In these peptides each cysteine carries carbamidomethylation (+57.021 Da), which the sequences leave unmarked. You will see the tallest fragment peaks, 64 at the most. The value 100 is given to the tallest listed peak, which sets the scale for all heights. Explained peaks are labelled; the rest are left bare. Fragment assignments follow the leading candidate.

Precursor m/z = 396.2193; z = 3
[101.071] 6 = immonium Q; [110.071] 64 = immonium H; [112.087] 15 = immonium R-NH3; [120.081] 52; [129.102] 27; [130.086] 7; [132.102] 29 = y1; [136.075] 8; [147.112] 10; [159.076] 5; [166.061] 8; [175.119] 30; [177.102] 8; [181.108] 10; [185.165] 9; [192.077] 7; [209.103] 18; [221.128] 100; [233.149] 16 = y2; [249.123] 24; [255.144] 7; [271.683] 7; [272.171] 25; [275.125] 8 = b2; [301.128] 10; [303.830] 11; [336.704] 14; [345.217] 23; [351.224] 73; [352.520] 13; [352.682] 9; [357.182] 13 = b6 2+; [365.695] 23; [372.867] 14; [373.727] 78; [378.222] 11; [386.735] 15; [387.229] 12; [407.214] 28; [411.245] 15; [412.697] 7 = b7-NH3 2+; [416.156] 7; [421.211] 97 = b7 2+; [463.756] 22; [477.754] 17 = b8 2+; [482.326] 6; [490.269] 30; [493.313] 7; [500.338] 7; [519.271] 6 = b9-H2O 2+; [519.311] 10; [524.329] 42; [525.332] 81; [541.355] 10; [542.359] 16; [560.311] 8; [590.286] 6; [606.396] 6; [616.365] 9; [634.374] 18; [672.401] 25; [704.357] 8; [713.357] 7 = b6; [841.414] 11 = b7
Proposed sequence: HHRPGQQITL
Certainty: 98%
Modifications: none
Formula: C51H83N19O14
Precursor error: -0.5 ppm
Backbone bonds with an ion: 5 of 9
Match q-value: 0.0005
Protein match: Complement C3 (C3, Q2UVX4)
Protein positions: 572-581
Protein's organism: Bos taurus
Neutral mass: 1185.636 Da
Order not fixed by the main ion series: R3-Q6

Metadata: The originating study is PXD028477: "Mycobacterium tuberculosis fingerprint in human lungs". Species in the dataset: Homo sapiens and Mycobacterium tuberculosis H37Rv. Experimental condition: material: exhaled breath condensate; extract: total protein, trypsin digest. Peptides were produced with trypsin as the protease. These spectra were measured on Q Exactive HF-X.